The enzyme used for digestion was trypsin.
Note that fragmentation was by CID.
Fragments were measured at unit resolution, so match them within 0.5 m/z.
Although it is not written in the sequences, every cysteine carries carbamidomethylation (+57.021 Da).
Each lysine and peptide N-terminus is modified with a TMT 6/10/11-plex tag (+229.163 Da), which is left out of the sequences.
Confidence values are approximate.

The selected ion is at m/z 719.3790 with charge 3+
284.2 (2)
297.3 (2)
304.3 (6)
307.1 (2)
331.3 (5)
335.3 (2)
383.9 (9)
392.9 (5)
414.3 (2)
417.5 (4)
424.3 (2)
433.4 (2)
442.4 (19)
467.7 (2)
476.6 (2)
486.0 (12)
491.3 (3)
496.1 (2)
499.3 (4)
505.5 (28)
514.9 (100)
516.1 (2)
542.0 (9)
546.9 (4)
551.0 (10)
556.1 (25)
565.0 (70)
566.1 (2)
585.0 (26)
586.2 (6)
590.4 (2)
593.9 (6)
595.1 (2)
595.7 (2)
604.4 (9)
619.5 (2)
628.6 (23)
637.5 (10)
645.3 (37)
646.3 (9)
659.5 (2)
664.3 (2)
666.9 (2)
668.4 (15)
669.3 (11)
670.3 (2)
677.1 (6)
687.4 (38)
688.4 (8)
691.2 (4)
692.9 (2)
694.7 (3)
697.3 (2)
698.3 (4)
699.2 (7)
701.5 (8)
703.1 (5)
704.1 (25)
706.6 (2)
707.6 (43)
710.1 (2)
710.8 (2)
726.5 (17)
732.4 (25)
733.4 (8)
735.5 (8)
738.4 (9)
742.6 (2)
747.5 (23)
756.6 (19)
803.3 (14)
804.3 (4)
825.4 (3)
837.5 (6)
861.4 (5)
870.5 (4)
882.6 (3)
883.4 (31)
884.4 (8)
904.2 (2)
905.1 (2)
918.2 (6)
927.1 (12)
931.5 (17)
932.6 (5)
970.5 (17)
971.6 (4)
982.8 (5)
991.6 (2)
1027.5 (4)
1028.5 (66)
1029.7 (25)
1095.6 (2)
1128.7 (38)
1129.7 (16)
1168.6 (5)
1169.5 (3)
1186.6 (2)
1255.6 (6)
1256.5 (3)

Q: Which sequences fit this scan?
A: TPASTPVSGTPQASPMIER
Confidence: 0.99

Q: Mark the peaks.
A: 304.3 is y(2), 645.3 is y(5), 732.4 is y(6), 803.3 is y(7), 931.5 is y(8), 1028.5 is y(9), 514.9 is y(9) 2+, 1186.6 is y(11), 593.9 is y(11) 2+, 637.5 is y(12) 2+, 735.5 is y(14) 2+, 331.3 is b(1), 499.3 is b(3), 687.4 is b(5), 883.4 is b(7), 442.4 is b(7) 2+, 970.5 is b(8), 486.0 is b(8) 2+, 1027.5 is b(9), 1128.7 is b(10), 565.0 is b(10) 2+, 756.6 is b(14) 2+, 870.5 is b(16) 2+, 927.1 is b(17) 2+, 1168.6 is y(11)-H2O, 585.0 is y(11)-H2O 2+, 1255.6 is y(12)-H2O, 726.5 is y(14)-H2O 2+, 604.4 is b(11)-H2O 2+, 668.4 is b(12)-H2O 2+, 704.1 is b(13)-H2O 2+, 747.5 is b(14)-H2O 2+, 646.3 is y(5) 13C, 688.4 is b(5) 13C, 733.4 is y(6) 13C, 804.3 is y(7) 13C, 884.4 is b(7) 13C, 932.6 is y(8) 13C, 971.6 is b(8) 13C, 1029.7 is y(9) 13C, 1129.7 is b(10) 13C, 1169.5 is y(11)-H2O 13C, 1256.5 is y(12)-H2O 13C

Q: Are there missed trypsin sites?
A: None present.

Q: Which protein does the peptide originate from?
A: BAR/IMD domain-containing adapter protein 2-like 1 (BAIAP2L1, Q9UHR4), residues 248 to 266.

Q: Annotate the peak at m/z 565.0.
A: Peak at m/z 565.0, assigned b(10) 2+: the first 10 residues (TPASTPVSGT), charge 2+.

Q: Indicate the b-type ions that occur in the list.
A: b1, b3, b5, b7, b8, b9, b10, b14, b16 and b17.